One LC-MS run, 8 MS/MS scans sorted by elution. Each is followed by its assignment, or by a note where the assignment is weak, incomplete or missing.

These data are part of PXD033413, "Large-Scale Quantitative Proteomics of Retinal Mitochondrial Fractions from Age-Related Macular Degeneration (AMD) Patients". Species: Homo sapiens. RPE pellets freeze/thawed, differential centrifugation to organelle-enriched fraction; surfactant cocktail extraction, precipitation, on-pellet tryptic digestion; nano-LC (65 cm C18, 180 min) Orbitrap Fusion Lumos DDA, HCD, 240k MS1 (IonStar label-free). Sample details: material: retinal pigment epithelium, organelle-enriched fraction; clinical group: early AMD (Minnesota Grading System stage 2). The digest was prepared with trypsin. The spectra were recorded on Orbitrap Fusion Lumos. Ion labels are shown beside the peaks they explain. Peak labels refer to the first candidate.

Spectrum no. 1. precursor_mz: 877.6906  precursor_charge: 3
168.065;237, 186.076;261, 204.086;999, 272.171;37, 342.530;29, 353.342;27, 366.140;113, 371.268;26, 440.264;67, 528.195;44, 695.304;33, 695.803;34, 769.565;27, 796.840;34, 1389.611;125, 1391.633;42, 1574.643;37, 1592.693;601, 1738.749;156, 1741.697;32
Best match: unassigned
Neutral mass: 2630.050 Da

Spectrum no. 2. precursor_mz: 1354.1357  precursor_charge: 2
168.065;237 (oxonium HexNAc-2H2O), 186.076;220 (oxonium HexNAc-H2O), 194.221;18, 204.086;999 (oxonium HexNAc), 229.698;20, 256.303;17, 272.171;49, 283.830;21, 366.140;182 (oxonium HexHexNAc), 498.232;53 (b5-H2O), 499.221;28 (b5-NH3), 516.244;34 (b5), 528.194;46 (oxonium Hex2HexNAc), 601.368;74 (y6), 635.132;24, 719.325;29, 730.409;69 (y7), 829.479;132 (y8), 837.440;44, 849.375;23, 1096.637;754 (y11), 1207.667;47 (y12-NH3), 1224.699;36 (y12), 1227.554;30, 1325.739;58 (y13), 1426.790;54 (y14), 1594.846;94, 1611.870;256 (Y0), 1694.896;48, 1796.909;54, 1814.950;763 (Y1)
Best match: AN[Glycan:HexNAc3Hex3]TTQPGIVEGGQVLK
Probability: 0.90
Calculated monoisotopic mass: 2706.2594 Da; Neutral mass: 2706.257 Da

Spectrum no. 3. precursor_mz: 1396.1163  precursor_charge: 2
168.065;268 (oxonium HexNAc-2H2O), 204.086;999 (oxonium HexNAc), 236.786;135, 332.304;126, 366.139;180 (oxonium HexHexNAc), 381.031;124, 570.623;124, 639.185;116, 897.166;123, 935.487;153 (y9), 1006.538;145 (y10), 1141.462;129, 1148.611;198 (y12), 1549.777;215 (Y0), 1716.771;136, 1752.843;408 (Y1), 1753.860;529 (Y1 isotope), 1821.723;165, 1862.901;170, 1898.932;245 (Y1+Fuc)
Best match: N[Glycan:HexNAc3Hex3Fuc1]WTAAASPSAVFATR
Probability: 0.90
Calculated monoisotopic mass: 2790.2230 Da; Neutral mass: 2790.218 Da

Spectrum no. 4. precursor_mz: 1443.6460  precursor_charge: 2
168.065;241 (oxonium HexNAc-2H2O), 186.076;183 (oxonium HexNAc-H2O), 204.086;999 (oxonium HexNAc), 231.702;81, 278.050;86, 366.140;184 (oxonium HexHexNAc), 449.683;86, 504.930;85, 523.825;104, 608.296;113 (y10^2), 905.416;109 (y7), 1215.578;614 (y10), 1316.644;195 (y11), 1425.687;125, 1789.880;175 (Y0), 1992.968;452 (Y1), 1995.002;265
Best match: FLN[Glycan:HexNAc3Hex3]VTPNVEVNVEC[Carbamidomethyl]R via the M+1 peak
Probability: 0.90
Calculated monoisotopic mass: 2884.2795 Da; Neutral mass: 2885.277 Da (M+1 peak)

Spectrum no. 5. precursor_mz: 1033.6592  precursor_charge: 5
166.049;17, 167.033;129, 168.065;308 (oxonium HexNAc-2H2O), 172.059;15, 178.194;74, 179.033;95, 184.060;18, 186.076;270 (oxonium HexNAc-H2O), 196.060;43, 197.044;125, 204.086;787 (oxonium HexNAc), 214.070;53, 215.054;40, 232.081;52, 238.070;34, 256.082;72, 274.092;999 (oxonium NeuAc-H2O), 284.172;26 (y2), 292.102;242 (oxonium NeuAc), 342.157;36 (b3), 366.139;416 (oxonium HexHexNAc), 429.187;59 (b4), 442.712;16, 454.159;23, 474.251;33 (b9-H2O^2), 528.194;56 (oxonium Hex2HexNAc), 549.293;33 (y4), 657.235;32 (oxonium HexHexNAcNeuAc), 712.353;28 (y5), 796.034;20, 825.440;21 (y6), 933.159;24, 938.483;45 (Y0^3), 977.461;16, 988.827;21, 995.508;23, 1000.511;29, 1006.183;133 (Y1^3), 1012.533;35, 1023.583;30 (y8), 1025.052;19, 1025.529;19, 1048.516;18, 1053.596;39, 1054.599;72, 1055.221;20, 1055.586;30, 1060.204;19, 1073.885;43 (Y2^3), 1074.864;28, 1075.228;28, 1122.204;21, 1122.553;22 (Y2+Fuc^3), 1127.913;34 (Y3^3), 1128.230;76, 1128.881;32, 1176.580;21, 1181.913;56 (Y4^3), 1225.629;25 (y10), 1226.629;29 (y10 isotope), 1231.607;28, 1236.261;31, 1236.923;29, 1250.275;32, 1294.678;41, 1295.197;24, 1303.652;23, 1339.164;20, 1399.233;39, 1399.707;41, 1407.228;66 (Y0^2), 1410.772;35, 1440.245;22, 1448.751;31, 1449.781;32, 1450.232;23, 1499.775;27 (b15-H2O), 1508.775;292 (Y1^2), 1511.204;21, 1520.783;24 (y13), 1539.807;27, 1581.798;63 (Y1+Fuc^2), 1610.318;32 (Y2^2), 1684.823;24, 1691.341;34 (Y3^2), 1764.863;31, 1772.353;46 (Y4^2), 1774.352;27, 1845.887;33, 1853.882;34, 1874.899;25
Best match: FGHSPLVN[Glycan:HexNAc4Hex5Fuc1NeuAc2]LTGGLSHASDVVLYHQHK
Probability: 0.90
Calculated monoisotopic mass: 5163.2713 Da; Neutral mass: 5163.260 Da

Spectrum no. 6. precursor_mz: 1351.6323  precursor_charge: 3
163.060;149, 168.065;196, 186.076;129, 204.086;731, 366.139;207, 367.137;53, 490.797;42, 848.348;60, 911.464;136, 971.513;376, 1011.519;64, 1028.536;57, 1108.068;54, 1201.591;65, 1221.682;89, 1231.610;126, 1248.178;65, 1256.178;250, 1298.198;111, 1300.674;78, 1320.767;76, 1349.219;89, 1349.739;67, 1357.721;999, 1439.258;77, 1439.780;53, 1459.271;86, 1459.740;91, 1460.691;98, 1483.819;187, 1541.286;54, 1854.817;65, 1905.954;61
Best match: none found
Neutral mass: 4051.875 Da

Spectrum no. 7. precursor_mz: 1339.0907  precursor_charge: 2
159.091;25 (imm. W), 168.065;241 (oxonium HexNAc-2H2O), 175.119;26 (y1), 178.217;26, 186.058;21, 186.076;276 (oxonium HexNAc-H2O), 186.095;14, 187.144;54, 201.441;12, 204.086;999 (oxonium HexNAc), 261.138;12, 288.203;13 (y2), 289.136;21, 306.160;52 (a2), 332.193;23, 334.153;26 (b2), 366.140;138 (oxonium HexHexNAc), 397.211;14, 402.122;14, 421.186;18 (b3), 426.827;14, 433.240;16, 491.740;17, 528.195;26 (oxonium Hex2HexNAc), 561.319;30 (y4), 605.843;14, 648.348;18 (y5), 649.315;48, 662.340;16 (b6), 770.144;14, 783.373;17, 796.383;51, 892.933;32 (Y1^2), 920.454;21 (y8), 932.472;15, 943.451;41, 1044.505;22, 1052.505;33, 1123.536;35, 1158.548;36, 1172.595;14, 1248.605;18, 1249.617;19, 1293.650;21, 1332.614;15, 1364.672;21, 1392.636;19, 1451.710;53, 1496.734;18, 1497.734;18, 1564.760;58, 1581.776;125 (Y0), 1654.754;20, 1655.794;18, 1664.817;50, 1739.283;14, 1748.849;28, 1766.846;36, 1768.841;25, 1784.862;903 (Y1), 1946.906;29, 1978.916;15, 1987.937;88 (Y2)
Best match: WFSAGLASN[Glycan:HexNAc3Hex3]SSWLR
Probability: 0.90
Calculated monoisotopic mass: 2676.1702 Da; Neutral mass: 2676.167 Da

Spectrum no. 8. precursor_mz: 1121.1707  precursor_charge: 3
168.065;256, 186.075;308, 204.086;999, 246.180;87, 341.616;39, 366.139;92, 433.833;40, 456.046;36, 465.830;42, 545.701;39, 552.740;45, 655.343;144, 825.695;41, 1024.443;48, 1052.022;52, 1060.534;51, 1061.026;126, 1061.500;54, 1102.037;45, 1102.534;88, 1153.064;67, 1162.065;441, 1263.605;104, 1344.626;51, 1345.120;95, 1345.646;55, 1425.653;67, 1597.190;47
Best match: none found
Neutral mass: 3360.490 Da